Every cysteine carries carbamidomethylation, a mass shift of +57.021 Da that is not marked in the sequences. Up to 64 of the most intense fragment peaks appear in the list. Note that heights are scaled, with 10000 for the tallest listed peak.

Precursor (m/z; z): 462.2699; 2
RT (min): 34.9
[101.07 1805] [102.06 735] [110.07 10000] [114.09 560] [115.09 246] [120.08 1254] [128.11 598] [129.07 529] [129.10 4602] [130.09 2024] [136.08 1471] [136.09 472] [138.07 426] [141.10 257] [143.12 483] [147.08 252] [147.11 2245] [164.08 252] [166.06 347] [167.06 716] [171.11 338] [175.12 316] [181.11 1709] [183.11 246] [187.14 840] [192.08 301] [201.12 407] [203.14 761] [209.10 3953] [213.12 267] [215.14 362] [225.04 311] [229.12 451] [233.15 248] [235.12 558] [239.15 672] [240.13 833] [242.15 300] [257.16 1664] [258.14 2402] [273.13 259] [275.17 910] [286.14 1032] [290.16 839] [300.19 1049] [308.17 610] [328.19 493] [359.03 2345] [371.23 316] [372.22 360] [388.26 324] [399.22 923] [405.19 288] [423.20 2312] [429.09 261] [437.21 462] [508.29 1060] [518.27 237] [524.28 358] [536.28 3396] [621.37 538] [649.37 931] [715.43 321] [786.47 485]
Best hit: HAVDLIQK, probability 0.99
Formula: C41H70N12O12
Calculated monoisotopic mass: 922.5236 Da
Intensity explained: 71%
Bond coverage: 7 of 7
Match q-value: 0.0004
Peptide ends: one end was not made by the enzyme
Order not shown by the fragments: none
Annotation: 101.07 is Imm-Q, 110.07 is Imm-H, 129.10 is y1-H2O, 130.09 is y1-NH3, 143.12 is internal-AV-CO, 147.11 is y1, 171.11 is internal-AV, 181.11 is a2, 201.12 is internal-DL-CO, 209.10 is b2, 229.12 is internal-DL, 242.15 is internal-IQ, 257.16 is y2-H2O, 258.14 is y2-NH3, 275.17 is y2, 286.14 is internal-AVD, 290.16 is b3-H2O, 308.17 is b3, 328.19 is internal-VDL, 371.23 is y3-NH3, 388.26 is y3, 399.22 is internal-AVDL, 405.19 is b4-H2O, 423.20 is b4, 508.29 is a5, 518.27 is b5-H2O, 536.28 is b5, 621.37 is a6, 649.37 is b6, 715.43 is y6, 786.47 is y7

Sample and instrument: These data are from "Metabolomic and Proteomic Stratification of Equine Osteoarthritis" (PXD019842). The sample material stems from Equus caballus. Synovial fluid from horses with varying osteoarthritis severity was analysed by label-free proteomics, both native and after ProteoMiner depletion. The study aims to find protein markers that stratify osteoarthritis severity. Experimental condition: material: synovial fluid; extract: ProteoMiner depleted. Digestion enzyme: trypsin. What were the spectra measured on? Q Exactive.